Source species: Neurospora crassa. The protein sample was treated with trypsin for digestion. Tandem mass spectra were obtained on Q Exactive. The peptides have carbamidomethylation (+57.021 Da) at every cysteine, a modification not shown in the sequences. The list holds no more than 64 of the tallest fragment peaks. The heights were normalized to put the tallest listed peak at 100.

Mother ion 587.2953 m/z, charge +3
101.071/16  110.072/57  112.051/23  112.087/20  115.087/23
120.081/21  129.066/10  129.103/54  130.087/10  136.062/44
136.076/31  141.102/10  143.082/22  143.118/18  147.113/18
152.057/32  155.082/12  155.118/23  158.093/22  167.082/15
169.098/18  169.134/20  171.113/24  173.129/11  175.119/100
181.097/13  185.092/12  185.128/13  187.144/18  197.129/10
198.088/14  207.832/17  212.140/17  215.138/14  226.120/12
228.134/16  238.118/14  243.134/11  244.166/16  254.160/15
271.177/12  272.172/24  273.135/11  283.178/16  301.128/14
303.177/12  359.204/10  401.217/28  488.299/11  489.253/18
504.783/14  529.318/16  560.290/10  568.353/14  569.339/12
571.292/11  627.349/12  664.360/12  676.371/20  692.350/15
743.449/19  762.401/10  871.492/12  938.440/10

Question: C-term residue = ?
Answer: Arginine, written R.

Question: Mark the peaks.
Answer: 175.119: y1 +R, 401.217: y3 +PE, 529.318: y4 +K, 743.449: y6 +TI, 871.492: y7 +Q, 504.783: y8++ +H, 676.371: y11++ +TLE, 129.066: b2 +AG, 158.093: y1-NH3, 560.290: y9-H2O++, 198.088: b3-H3PO4, 101.071: a2, 110.072: H immonium, 112.087: R-NH3 immonium

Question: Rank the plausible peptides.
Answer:
1) AGS(+79.97)ITLEHQTIKPER (confidence 0.98)

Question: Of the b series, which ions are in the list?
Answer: b2.

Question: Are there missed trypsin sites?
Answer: Missed sites: 0.

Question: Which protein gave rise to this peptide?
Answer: Protamine P1 (NCU03544, Q1K5D1), residues 434 to 448.

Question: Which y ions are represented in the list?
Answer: y1, y3, y4, y6, y7, y8 and y11.